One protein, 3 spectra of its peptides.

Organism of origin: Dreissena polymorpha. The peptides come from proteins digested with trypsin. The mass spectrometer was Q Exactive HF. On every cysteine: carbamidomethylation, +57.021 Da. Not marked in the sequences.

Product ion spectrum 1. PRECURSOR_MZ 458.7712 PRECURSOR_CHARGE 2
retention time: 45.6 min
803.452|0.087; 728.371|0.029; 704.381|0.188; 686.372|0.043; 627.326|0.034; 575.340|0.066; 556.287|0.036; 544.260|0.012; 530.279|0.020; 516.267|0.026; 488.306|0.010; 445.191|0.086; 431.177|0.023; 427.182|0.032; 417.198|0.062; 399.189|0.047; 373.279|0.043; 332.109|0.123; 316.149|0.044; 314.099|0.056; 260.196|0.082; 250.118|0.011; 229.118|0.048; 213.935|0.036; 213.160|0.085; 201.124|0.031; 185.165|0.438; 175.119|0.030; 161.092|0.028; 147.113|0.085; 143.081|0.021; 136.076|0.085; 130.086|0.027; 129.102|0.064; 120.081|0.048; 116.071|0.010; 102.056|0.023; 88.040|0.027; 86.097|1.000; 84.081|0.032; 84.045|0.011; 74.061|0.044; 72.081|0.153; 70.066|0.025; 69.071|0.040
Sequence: IVESDLIK (confidence 99%)
Assigned peaks:
V immonium: 72.08
E-H2O immonium: 84.05
K-NH3 immonium: 84.08
L/I immonium: 86.10
D immonium: 88.04
E immonium: 102.06
y1-H2O: 129.10
y1-NH3: 130.09
y1: 147.11
a2: 185.17
internal-VE-CO: 201.12
b2: 213.16
internal-VE: 229.12
y2: 260.20
internal-ESD-H2O: 314.10
internal-VES: 316.15
internal-ESD: 332.11
y3: 373.28
internal-VESD: 431.18
internal-ESDL: 445.19
y4: 488.31
a5: 516.27
b5: 544.26
y5: 575.34
y6-H2O: 686.37
y6: 704.38
y7: 803.45

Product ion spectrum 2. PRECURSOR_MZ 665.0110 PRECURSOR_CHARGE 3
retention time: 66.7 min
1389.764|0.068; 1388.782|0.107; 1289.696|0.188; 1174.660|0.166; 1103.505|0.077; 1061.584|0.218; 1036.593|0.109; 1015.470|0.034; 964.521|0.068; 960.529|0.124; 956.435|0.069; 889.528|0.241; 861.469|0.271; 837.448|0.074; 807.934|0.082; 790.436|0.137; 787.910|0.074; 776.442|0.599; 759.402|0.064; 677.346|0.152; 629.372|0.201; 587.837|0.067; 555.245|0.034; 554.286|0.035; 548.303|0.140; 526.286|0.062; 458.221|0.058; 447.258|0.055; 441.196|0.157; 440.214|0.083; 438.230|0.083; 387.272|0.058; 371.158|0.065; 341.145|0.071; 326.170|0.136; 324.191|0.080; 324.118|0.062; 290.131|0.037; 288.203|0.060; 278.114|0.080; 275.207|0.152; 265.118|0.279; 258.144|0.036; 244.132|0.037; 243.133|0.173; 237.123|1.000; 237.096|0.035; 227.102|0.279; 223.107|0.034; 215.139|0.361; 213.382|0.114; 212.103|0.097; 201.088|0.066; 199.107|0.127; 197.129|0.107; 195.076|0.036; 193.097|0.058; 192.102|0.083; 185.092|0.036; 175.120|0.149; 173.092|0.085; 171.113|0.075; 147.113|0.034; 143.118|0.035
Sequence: TYNPEVDLTVAIETGDKK (confidence 99%)
Assigned peaks:
internal-VA-CO: 143.12
y1: 147.11
internal-VA: 171.11
internal-LT-H2O: 197.13
internal-PE-CO: 199.11
internal-NP: 212.10
internal-LT: 215.14
internal-PE: 227.10
a2: 237.12
internal-IE: 243.13
b2: 265.12
y2: 275.21
internal-YN: 278.11
internal-PEV: 326.17
internal-NPE: 341.15
internal-NPEV: 440.21
internal-PEVD: 441.20
y4: 447.26
y5: 548.30
internal-PEVDL: 554.29
y11^2+: 587.84
y6: 677.35
y14^2+: 759.40
y7: 790.44
y15^2+: 807.93
y8: 861.47
y9: 960.53
b9-H2O: 1015.47
y10: 1061.58
y11: 1174.66
y12: 1289.70

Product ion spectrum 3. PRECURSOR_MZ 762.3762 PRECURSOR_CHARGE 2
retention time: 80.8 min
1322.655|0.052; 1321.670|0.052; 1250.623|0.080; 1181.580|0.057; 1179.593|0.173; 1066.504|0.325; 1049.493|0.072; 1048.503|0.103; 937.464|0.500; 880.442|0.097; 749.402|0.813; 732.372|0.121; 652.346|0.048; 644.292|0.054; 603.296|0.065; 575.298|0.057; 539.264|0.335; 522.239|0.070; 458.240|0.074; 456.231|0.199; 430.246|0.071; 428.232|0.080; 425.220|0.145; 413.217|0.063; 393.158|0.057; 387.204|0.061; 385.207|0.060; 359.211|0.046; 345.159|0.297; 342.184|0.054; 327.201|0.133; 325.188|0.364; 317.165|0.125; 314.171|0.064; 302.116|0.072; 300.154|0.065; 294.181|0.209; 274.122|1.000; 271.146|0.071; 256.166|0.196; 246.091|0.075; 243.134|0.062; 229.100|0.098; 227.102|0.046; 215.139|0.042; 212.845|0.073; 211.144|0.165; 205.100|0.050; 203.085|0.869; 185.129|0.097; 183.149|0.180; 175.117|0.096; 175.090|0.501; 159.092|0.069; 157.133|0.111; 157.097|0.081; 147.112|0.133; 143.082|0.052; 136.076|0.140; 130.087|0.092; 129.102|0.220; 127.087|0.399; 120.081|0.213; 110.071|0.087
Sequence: AMAALEGMPINMFK (confidence 99%)
Assigned peaks:
F immonium: 120.08
y1-H2O: 129.10
y1-NH3: 130.09
internal-AA: 143.08
y1: 147.11
internal-AL-CO: 157.13
a2: 175.09
internal-PI-CO: 183.15
internal-AL: 185.13
b2: 203.09
internal-PI: 211.14
internal-LE-CO: 215.14
internal-MP: 229.10
internal-LE: 243.13
internal-NM: 246.09
internal-AAL: 256.17
b3: 274.12
y2: 294.18
internal-LEG: 300.15
internal-ALE: 314.17
a4: 317.17
internal-PIN: 325.19
internal-MPI: 342.18
b4: 345.16
internal-AALE: 385.21
internal-MAAL: 387.20
internal-NMF: 393.16
y3: 425.22
a5: 430.25
internal-MPIN: 456.23
b5: 458.24
y4-NH3: 522.24
y4: 539.26
internal-PINMF: 603.30
y5: 652.35
y6-NH3: 732.37
y6: 749.40
y7: 880.44
y8: 937.46
y9-H2O: 1048.50
y9: 1066.50
y10: 1179.59
y11: 1250.62
y12: 1321.67

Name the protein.
NTR domain-containing protein (DPMN_128611, A0A9D4JWL6).

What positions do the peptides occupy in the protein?
AMAALEGMPINMFK (665-678), TYNPEVDLTVAIETGDKK (786-803), IVESDLIK (953-960).

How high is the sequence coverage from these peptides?
40 of 1228 residues (3%).